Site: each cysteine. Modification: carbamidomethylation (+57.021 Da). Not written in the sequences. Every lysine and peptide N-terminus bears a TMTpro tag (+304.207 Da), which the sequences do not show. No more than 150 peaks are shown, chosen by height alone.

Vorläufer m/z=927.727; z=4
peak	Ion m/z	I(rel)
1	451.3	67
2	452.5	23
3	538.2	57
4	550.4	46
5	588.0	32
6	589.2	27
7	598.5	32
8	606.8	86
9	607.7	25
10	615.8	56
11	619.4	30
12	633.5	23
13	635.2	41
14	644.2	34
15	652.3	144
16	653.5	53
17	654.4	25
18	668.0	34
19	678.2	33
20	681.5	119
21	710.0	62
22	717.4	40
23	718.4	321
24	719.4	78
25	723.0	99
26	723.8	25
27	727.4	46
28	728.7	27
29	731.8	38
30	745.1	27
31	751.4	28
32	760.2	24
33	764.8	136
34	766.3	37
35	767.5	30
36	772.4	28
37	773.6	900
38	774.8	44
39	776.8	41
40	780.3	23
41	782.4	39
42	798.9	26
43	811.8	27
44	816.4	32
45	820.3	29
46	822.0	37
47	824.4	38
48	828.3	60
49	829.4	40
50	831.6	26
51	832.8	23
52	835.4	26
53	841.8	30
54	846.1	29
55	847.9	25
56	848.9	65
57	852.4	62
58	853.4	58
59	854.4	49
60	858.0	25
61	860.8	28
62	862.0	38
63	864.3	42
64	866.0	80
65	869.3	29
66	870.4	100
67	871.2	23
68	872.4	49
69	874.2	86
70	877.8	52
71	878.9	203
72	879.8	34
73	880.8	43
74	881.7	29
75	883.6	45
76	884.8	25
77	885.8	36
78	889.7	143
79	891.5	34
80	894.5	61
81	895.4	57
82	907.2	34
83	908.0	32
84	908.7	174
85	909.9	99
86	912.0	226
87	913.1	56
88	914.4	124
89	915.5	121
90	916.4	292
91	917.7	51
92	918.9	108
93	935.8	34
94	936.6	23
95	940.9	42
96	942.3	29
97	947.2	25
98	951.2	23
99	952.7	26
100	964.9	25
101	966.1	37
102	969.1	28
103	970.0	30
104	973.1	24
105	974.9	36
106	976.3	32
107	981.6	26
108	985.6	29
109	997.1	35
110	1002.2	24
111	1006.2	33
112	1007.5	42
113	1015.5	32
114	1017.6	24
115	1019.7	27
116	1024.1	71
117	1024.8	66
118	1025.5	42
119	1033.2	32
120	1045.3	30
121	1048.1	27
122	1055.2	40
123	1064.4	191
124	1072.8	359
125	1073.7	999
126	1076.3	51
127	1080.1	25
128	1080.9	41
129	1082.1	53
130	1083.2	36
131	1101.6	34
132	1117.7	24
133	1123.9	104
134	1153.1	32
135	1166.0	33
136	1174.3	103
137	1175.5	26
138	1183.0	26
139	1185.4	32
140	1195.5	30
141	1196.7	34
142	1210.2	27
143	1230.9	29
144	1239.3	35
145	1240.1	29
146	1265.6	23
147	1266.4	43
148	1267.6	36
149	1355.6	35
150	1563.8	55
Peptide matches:
1. QSVVPSQSLMTTPPAS(ph)PQSFGSGSLSINSK [about even]
2. QSVVPSQSLMTTPPASPQS(ph)FGSGSLSINSK [less likely]
3. QSVVPSQSLMTTPPASPQSFGSGS(ph)LSINSK [less likely]
4. QSVVPSQSLMTTPPASPQSFGSGSLS(ph)INSK [less likely]
The doubt is over which residue is modified.
Protein match: Protein 4.1 (Epb41, A0A068WAQ5); Location: 509-538; Organism: Mus musculus; Measured neutral mass: 3706.879 Da
Annotated peaks for the leading candidate: 451.3 (y1); 452.5 (y1 isotope); 619.4 (b3); 652.3 (y3); 653.5 (y3 isotope); 681.5 (b10^2+); 718.4 (b4); 719.4 (b4 isotope); 1064.4 (y18-H2O^2+ or y18-NH3^2+); 1072.8 (y18^2+); 1117.7 (b8); 1123.9 (y19^2+); 1174.3 (y20^2+); 1196.7 (y9); 1563.8 (b12)

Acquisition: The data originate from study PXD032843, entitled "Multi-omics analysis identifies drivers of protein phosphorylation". Sample species: Mus musculus. Sample details: strain: Collaborative Cross strains (mixed in multiplex); material: kidney; treatment: fasted 6 hours; extract: Fe-NTA phosphopeptide enrichment; multiplexed samples: male and female mice of 58 Collaborative Cross strains plus pooled reference. The protein sample was treated with Lys-C for digestion. Precursors were fragmented using CID. Fragment tolerance: 0.5 m/z.